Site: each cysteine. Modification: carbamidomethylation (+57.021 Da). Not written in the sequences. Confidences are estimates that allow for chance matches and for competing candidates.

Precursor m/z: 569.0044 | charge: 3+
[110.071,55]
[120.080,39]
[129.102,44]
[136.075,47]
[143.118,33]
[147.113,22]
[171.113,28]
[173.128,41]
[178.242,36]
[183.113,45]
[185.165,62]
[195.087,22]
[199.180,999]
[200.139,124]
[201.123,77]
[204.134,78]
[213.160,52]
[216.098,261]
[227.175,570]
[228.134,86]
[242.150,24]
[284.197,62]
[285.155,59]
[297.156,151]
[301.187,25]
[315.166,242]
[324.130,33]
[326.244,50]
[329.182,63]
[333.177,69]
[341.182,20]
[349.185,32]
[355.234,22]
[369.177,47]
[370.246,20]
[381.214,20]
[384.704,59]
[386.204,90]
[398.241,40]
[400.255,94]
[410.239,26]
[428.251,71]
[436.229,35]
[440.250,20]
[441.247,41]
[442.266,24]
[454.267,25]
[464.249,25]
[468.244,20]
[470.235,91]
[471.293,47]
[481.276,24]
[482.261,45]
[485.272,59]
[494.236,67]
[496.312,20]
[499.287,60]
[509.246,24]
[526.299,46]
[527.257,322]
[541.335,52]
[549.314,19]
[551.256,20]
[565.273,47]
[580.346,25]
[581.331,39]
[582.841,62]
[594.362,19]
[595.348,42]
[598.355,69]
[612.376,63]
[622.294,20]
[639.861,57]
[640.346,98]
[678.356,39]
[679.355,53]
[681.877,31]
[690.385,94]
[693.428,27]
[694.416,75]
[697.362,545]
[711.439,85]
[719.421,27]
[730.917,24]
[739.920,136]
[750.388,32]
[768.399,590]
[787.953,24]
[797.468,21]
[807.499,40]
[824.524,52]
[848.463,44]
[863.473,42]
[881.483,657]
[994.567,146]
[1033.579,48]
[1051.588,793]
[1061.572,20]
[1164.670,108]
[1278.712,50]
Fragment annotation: 147.113 (y1 +K) | 204.134 (y2 +G) | 333.177 (y3 +E) | 470.235 (y4 +H) | 527.257 (y5 +G) | 640.346 (y6 +I) | 697.362 (y7 +G) | 349.185 (y7++) | 768.399 (y8 +A) | 384.704 (y8++) | 881.483 (y9 +L) | 441.247 (y9++) | 994.567 (y10 +I) | 1051.588 (y11 +G) | 526.299 (y11++) | 1164.670 (y12 +I) | 582.841 (y12++) | 1278.712 (y13 +N) | 639.861 (y13++) | 690.385 (y14++ +T) | 739.920 (y15++ +V) | 227.175 (b2 +LL) | 326.244 (b3 +V) | 541.335 (b5 +TN) | 711.439 (b7 +IG) | 824.524 (b8 +I) | 129.102 (y1-H2O) | 315.166 (y3-H2O) | 509.246 (y5-H2O) | 679.355 (y7-H2O) | 750.388 (y8-H2O) | 863.473 (y9-H2O) | 1033.579 (y11-H2O) | 681.877 (y14-NH3++) | 730.917 (y15-H2O++) | 787.953 (y16-NH3++) | 693.428 (b7-H2O) | 694.416 (b7-NH3) | 807.499 (b8-NH3) | 199.180 (a2) | 143.118 (int. IG-CO) | 171.113 (int. IG) | 173.128 (int. VT-CO) | 183.113 (int. VT-H2O) | 185.165 (int. LV-CO) | 195.087 (int. GH) | 200.139 (int. NI-CO) | 201.123 (int. VT) | 213.160 (int. LV) | 216.098 (int. TN) | 228.134 (int. NI) | 242.150 (int. LAG) | 284.197 (int. IGI) | 285.155 (int. NIG) | 324.130 (int. GHE) | 329.182 (int. TNI) | 355.234 (int. GILA) | 386.204 (int. TNIG) | 398.241 (int. NIGI) | 428.251 (int. LVTN) | 110.071 (imm H)
Likeliest peptide: LLVTNIGILAGIGHEGK
Probability: 99%
Mods: none; Mass error: -1.2 ppm; Bond coverage: 15 of 16; Protein match: Imidazolonepropionase (hutI, A0A2D3L8A2)

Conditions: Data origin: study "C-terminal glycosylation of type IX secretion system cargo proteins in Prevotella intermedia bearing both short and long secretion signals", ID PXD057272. The sample is from Prevotella intermedia ATCC 25611 = DSM 20706. Conditions of this sample: strain: ATCC 25611; medium: brain-heart infusion and tryptic soy broth with hemin, vitamin K and cysteine; time: 24 h growth. The digest was prepared with trypsin. The instrument used was Orbitrap Fusion Lumos.